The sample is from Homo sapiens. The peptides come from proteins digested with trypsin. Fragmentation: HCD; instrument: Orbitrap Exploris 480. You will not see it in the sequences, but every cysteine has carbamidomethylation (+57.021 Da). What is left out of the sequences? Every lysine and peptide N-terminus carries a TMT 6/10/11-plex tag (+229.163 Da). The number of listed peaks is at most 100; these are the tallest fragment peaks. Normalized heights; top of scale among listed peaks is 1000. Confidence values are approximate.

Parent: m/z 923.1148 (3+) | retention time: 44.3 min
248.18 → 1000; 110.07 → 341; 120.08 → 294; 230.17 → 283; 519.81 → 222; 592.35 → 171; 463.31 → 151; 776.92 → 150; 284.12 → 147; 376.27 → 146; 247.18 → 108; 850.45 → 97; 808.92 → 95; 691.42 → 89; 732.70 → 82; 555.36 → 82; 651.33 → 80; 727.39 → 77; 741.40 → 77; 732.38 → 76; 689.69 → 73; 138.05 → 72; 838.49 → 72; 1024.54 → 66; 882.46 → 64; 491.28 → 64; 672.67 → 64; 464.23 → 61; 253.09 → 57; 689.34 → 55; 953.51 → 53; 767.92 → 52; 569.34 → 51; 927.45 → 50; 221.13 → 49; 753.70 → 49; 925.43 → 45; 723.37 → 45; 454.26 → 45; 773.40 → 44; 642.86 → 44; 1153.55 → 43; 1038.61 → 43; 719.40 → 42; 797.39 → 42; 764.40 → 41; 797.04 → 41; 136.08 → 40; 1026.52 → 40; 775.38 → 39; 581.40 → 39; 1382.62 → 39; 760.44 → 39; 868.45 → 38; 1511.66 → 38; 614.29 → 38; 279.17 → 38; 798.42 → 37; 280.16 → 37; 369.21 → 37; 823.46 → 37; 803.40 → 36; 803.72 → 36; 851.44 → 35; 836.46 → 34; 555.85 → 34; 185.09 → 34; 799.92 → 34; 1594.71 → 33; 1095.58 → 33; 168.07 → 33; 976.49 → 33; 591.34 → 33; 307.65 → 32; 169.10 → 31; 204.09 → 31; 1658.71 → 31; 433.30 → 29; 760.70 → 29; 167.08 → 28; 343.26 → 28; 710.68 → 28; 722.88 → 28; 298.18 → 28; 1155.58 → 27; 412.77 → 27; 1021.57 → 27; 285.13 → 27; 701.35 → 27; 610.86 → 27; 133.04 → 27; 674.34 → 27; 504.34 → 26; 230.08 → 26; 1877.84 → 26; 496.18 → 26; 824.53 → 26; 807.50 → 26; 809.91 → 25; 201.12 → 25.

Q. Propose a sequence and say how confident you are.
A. LVRPEVDVM[+15.9949]CTAFHDNEETFL (99%)

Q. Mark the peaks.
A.
mz,ion
110.07,imm(H)
120.08,imm(F)
133.04,imm(C(cam))
230.17,cleaved tag
279.17,y2
343.26,b1
412.77,b5^2
496.18,internal HDNE
519.81,b7^2
569.34,b8^2
581.40,b3-NH3
642.86,b9^2
722.88,b10^2
764.40,b11-H2O^2
773.40,b11^2
799.92,b12-H2O^2
807.50,b5-NH3
808.92,b12^2
824.53,b5
882.46,b13^2
1038.61,b7

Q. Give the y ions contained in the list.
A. y2.

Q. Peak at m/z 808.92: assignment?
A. The ion at m/z 808.92 is b12^2, corresponding to the first 12 residues (LVRPEVDVMCTA), charge 2+.

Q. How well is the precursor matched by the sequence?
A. The error is +1.1 ppm relative to the theoretical m/z of 923.1138.

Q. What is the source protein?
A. Albumin (ALB, P02768), residues 139 to 159.